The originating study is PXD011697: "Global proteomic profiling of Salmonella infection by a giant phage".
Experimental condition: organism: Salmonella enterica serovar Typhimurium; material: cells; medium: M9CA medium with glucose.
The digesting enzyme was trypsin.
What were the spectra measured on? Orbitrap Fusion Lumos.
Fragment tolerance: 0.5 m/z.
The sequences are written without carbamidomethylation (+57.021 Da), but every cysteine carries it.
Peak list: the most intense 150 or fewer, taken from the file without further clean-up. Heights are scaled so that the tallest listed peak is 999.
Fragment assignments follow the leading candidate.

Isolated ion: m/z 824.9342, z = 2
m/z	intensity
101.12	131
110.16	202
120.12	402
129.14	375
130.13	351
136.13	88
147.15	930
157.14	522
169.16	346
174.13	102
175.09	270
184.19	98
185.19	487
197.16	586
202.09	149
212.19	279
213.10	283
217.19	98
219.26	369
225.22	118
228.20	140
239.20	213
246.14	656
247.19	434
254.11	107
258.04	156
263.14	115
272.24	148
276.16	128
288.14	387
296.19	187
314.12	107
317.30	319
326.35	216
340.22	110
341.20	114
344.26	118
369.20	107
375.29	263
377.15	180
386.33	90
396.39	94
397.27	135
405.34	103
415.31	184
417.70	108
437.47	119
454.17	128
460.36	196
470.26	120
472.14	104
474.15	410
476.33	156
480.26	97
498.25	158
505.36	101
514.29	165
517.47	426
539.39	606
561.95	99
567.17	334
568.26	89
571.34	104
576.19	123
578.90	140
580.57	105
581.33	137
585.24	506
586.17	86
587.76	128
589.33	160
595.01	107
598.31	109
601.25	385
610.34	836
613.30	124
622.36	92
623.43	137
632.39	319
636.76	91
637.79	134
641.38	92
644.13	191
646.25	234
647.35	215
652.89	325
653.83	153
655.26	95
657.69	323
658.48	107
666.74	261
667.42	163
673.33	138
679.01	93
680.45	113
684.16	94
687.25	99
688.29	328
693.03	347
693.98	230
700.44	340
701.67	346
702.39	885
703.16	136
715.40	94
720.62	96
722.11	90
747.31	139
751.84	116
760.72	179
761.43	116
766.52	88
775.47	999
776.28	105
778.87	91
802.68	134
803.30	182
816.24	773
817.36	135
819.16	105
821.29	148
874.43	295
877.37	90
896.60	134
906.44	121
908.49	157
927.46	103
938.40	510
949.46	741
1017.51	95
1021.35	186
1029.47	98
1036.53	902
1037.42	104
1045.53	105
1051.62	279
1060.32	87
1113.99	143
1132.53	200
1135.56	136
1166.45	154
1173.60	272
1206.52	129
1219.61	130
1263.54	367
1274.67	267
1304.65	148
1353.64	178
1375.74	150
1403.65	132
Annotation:
mz,ion
147.15,y1
246.14,y2
317.30,y3
517.47,y5
949.46,y9
1036.53,y10
1173.60,y11
1274.67,y12
775.47,y14(2+)
375.29,b3
476.33,b4
613.30,b5
700.44,b6
1132.53,b10
1219.61,b11
610.34,b11(2+)
1403.65,b13
129.14,y1-18
228.20,y2-18
219.26,a2
816.24,precursor-18(2+)
110.16,immonium H
120.12,immonium F
1037.42,y10 iso1
Proposed sequence: VFQTHSPVVDSIAVK and a sodium ion in place of a proton (+21.982 Da), position not fixed by the fragments
P(correct): 90%